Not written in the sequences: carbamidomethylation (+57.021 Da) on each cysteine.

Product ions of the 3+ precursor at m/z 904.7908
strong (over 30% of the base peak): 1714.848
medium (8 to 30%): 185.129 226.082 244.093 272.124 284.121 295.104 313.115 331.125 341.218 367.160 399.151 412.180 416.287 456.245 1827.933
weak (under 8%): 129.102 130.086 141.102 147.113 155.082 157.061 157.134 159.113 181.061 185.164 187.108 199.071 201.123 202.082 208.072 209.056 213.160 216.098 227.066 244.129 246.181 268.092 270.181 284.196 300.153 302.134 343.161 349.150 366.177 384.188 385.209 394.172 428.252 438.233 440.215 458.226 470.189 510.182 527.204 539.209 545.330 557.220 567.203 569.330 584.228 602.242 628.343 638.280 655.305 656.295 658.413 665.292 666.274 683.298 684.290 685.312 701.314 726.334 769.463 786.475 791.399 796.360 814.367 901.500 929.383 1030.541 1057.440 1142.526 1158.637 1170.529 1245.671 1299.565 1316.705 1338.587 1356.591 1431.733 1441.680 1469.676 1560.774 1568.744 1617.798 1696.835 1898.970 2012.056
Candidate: ENSVDGVIAIPGEDASKEDQIEGLVK - confident
Mods: none
Formula: C115H190N30O45
Monoisotopic mass: 2711.3501 Da
Share of listed intensity explained: 69%
Bond coverage: 21 of 25
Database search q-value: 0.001
Observed mass: 2711.351 Da
Order taken from the database: E1-N2, V4-G6, G23-L24
Labelled peaks: 147.113 [y1] | 246.181 [y2] | 416.287 [y4] | 545.330 [y5] | 658.413 [y6] | 786.475 [y7] | 901.500 [y8] | 1030.541 [y9] | 1158.637 [y10] | 1245.671 [y11] | 1316.705 [y12] | 1431.733 [y13] | 1560.774 [y14] | 1617.798 [y15] | 1714.848 [y16] | 1827.933 [y17] | 1898.970 [y18] | 2012.056 [y19] | 244.093 [b2] | 331.125 [b3] | 602.242 [b6] | 701.314 [b7] | 129.102 [y1-18] | 130.086 [y1-17] | 1696.835 [y16-18] | 226.082 [b2-18] | 227.066 [b2-17] | 313.115 [b3-18] | 412.180 [b4-18] | 527.204 [b5-18] | 584.228 [b6-18] | 683.298 [b7-18] | 684.290 [b7-17] | 216.098 [a2] | 155.082 [int(PG)] | 157.134 [int(IA-28)] | 159.113 [int(SV-28)] | 185.129 [int(IA)] | 185.164 [int(VI-28)] | 187.108 [int(SV)] | 202.082 [int(NS)] | 213.160 [int(VI)] | 270.181 [int(GVI)] | 272.124 [int(VDG)] | 284.196 [int(VIA)] | 300.153 [int(IEG)] | 302.134 [int(SVD)] | 341.218 [int(GVIA)] | 385.209 [int(DGVI)] | 399.151 [int(PGED)] | 470.189 [int(PGEDA)] | 557.220 [int(PGEDAS)]

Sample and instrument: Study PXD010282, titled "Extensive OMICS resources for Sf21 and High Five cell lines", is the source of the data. Species listed for the study: Spodoptera frugiperda and Trichoplusia ni. Conditions of this sample: strain: Sf21; material: cells; extract: tryptic peptides, high pH reversed-phase prefractionated; method: MaxQuant Andromeda peak list, HCD FTMS. The proteins were cleaved with trypsin. Note that fragments of known charge are reported as if singly charged.